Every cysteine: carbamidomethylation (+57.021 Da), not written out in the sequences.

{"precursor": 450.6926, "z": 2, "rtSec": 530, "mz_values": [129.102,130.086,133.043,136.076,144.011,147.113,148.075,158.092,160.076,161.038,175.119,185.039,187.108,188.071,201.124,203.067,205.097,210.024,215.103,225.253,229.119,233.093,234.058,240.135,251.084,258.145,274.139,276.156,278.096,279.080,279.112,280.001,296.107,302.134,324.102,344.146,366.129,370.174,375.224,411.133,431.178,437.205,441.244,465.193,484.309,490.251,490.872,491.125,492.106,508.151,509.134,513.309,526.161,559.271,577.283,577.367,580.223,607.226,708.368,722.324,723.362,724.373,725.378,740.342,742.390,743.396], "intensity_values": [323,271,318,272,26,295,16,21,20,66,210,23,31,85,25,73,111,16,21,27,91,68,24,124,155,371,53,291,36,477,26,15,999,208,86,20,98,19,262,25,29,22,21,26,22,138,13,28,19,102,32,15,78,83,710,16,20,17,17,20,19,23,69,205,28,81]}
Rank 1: CYSDVEK
ID confidence: 99%
Calculated monoisotopic mass: 899.3695 Da
Error: +1.3 ppm
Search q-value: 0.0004
Source protein: Hemopexin (HPX, P02790)
Location: 435-441
Organism: Homo sapiens
Neutral mass: 899.371 Da
Order not fixed by the main ion series: none
Ion assignments: 129.10 (y1-H2O); 130.09 (y1-NH3); 133.04 (a1); 136.08 (imm(Y)); 147.11 (y1); 187.11 (DV-CO internal); 201.12 (VE-CO internal); 203.07 (SD internal); 215.10 (DV internal); 229.12 (VE internal); 258.15 (y2-H2O); 276.16 (y2); 296.11 (a2); 302.13 (SDV internal); 324.10 (b2); 344.15 (DVE internal); 366.13 (YSD internal); 375.22 (y3); 411.13 (b3); 431.18 (SDVE internal); 490.25 (y4); 508.15 (b4-H2O); 526.16 (b4); 559.27 (y5-H2O); 577.28 (y5); 740.34 (y6)

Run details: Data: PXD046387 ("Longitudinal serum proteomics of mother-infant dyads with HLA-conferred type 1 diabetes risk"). The sample comes from Homo sapiens. Conditions of this sample: material: serum; clinical group: HLA-conferred type 1 diabetes risk. The digest was prepared with trypsin. These are HCD spectra acquired on Q Exactive HF.